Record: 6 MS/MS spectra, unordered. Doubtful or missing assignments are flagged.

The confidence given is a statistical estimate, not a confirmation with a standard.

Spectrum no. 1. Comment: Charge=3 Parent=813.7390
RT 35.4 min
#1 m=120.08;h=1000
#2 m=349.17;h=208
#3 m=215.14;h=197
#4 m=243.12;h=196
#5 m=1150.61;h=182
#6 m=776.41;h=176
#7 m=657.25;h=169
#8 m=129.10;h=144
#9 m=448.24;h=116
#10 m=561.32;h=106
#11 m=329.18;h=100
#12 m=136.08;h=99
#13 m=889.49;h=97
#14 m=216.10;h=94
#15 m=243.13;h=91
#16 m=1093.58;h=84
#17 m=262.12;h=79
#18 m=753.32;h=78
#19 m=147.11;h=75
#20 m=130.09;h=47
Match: EIVDTNGAGDAFVGGFLSQLVSDK - fairly high
Molecular formula: C107H167N27O38
Backbone bonds with an ion: 9 of 23
Annotated peaks: 120.08 [imm F], 349.17 [y3], 215.14 [a2], 1150.61 [y11], 776.41 [y7], 129.10 [y1-H2O], 448.24 [y4], 561.32 [y5], 329.18 [int(LSQ)], 889.49 [y8], 216.10 [int(TN)], 243.13 [b2], 1093.58 [y10], 262.12 [int(GGF)], 147.11 [y1], 130.09 [y1-NH3]

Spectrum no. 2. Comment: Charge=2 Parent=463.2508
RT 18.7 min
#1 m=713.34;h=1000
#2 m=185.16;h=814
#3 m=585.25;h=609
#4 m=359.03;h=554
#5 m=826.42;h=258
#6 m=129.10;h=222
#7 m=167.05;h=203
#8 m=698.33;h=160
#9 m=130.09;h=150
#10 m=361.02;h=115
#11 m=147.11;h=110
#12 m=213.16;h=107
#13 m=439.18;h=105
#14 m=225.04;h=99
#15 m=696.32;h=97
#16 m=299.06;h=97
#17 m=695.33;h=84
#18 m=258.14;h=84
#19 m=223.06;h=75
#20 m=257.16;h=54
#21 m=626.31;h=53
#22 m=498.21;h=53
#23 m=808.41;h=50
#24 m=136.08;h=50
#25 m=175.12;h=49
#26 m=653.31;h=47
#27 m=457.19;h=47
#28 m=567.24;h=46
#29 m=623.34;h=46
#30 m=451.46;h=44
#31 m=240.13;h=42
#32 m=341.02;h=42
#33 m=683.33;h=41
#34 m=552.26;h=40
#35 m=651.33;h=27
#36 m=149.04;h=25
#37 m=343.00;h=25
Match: VISSIEQK with a sodium ion in place of a proton (+21.982 Da); the site is not settled - medium or VLSSIEQK and a sodium ion in place of a proton (+21.982 Da), position not fixed by the fragments - very low
The I/L forms fit the peaks equally well.
Annotated peaks (first sequence): 713.34 [y6], 185.16 [a2], 826.42 [y7], 129.10 [y1-H2O], 130.09 [y1-NH3], 147.11 [y1], 213.16 [b2], 439.18 [int(SSIE(na))], 696.32 [y6-NH3], 695.33 [y6-H2O], 258.14 [y2-NH3], 257.16 [y2-H2O], 626.31 [y5], 808.41 [y7-H2O], 623.34 [a6], 651.33 [b6]

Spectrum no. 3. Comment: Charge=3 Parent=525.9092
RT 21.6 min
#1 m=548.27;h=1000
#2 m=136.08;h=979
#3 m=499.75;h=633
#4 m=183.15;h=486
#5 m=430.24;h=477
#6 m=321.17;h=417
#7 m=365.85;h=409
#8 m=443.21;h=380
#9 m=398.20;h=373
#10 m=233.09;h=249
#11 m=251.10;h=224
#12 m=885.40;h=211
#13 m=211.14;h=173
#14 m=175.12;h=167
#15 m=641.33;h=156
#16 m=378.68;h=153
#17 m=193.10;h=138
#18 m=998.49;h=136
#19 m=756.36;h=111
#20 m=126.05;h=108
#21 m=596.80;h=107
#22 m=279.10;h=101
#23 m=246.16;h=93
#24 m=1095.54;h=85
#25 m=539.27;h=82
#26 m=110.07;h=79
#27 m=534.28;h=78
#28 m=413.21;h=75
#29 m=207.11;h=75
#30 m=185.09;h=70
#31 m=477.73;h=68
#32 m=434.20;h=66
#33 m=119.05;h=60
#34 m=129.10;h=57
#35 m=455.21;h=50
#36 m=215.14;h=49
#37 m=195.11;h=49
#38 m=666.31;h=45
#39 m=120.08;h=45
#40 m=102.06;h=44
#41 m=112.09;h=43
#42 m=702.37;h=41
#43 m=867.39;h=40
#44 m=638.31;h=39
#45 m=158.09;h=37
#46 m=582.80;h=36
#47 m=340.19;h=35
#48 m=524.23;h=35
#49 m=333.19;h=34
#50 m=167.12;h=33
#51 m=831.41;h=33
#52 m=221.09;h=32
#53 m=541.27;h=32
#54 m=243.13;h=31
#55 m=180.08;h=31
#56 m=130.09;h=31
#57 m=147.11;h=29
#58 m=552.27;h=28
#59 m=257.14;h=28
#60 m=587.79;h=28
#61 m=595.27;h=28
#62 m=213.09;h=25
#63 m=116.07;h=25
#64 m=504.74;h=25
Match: none found

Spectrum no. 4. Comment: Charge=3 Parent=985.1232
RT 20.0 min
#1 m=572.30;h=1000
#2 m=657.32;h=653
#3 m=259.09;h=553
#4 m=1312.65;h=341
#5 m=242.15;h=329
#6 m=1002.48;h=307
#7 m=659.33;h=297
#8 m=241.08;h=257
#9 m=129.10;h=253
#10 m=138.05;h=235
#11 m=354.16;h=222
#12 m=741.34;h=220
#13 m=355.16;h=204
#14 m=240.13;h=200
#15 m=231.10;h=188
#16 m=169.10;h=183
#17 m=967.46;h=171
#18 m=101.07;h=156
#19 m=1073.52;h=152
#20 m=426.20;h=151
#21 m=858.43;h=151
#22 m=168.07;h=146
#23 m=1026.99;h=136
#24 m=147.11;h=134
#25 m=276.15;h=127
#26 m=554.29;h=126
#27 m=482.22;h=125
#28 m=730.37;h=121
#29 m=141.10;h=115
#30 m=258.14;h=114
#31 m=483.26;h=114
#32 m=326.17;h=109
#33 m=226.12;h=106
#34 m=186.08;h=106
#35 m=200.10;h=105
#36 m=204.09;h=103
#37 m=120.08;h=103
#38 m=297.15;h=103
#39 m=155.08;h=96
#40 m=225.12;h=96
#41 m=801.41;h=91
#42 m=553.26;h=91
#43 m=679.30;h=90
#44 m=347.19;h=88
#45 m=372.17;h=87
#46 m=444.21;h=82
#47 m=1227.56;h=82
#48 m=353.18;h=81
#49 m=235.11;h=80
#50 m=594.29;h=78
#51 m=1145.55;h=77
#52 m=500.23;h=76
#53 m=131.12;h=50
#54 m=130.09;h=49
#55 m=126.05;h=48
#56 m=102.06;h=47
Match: EELQAN(deam)GSAPAADKEEPAAAGSGAASPGAAEK - fairly high
Molecular formula: C121H193N35O51
Backbone bonds with an ion: 15 of 31
Annotated peaks: 572.30 [y6], 259.09 [b2], 1312.65 [y16], 242.15 [int(LQ)], 1002.48 [y12], 659.33 [y7], 241.08 [b2-H2O], 129.10 [y1-H2O], 354.16 [b3-H2O], 355.16 [int(PAAD)], 240.13 [int(APA)], 231.10 [a2], 169.10 [int(AP)], 101.07 [imm Q], 1073.52 [y13], 426.20 [int(PGAAE)], 858.43 [y10], 1026.99 [y23^2+], 147.11 [y1], 276.15 [y2], 554.29 [y6-H2O], 482.22 [b4-H2O], 730.37 [y8], 141.10 [int(AP-CO)], 258.14 [y2-H2O], 483.26 [int(PAADK)], 226.12 [int(PGA)], 200.10 [int(QA)], 297.15 [int(PGAA)], 155.08 [int(PG)], 801.41 [y9], 553.26 [b5-H2O], 347.19 [y3], 372.17 [b3], 444.21 [int(ADKE)], 1227.56 [y28^2+], 500.23 [b4], 130.09 [y1-NH3], 102.06 [a1]

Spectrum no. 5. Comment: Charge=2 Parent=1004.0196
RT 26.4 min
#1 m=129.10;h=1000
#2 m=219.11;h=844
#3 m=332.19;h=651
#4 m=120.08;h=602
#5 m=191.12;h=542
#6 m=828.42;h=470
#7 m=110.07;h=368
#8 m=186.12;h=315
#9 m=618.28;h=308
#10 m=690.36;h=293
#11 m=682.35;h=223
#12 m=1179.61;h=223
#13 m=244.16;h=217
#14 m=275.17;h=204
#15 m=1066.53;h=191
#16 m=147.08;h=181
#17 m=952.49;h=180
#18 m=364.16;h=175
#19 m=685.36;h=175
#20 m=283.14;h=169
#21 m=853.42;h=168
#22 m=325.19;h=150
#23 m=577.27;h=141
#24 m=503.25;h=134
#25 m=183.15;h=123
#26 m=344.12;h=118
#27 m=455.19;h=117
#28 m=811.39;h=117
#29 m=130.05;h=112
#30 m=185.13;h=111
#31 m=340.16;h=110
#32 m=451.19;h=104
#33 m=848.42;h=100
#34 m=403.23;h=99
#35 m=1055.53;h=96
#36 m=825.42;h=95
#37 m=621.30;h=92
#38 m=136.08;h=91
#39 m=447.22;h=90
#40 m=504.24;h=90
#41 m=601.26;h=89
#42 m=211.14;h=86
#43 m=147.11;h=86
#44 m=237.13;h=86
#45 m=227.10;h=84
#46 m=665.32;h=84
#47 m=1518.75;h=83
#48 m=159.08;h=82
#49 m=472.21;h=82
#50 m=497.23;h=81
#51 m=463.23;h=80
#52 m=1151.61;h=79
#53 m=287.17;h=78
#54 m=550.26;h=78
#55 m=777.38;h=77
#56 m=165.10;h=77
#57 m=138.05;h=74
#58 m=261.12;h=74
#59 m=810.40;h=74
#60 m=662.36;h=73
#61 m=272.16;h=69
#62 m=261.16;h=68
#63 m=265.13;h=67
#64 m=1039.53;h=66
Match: AFLASPEHVNLPINGN(deam)GKQ - fairly high
Molecular formula: C89H139N25O28
Backbone bonds with an ion: 12 of 18
Annotated peaks: 219.11 [b2], 332.19 [b3], 120.08 [imm F], 191.12 [a2], 828.42 [y8], 110.07 [imm H], 186.12 [int(GK)], 618.28 [y6], 690.36 [int(PEHVNL)], 1179.61 [b11], 275.17 [y2], 1066.53 [b10], 147.08 [y1], 952.49 [b9], 364.16 [int(PEH)], 853.42 [b8], 325.19 [int(NLP)], 577.27 [int(PEHVN)], 183.15 [int(LP-CO)], 344.12 [int(NGN(deam)G)], 811.39 [y8-NH3], 130.05 [y1-NH3], 185.13 [int(LA)], 451.19 [int(SPEH)], 403.23 [b4], 825.42 [a8], 447.22 [y4], 504.24 [y5], 601.26 [y6-NH3], 211.14 [int(LP)], 237.13 [int(HV)], 227.10 [int(PE)], 159.08 [int(AS)], 497.23 [int(PINGN(deam))], 463.23 [int(PEHV)], 1151.61 [a11], 272.16 [int(LAS)], 261.16 [int(FL)]

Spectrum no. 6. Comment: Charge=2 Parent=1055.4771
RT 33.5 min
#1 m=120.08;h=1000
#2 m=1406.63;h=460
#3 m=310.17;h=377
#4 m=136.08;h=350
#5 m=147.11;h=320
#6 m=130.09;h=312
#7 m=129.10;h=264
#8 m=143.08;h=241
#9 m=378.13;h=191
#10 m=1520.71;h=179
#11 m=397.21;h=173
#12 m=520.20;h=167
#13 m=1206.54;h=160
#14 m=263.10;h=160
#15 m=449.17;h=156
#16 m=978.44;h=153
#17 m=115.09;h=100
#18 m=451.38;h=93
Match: AAFDDAIAELDTLSEESYK, carrying a sodium ion in place of a proton (+21.982 Da) at an undetermined site - low
Annotated peaks: 120.08 [imm F], 1406.63 [y12], 310.17 [y2], 136.08 [imm Y], 147.11 [y1], 130.09 [y1-NH3], 129.10 [y1-H2O], 143.08 [b2], 378.13 [int(FDD)], 397.21 [y3], 520.20 [b5], 1206.54 [y10], 263.10 [int(FD)], 449.17 [int(AFDD)], 978.44 [y8], 115.09 [a2]

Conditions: Sample species: Equus caballus. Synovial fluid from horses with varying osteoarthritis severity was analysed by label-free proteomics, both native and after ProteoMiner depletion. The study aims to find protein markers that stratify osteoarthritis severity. Protein digestion was performed with trypsin. Instrument for these spectra: Q Exactive.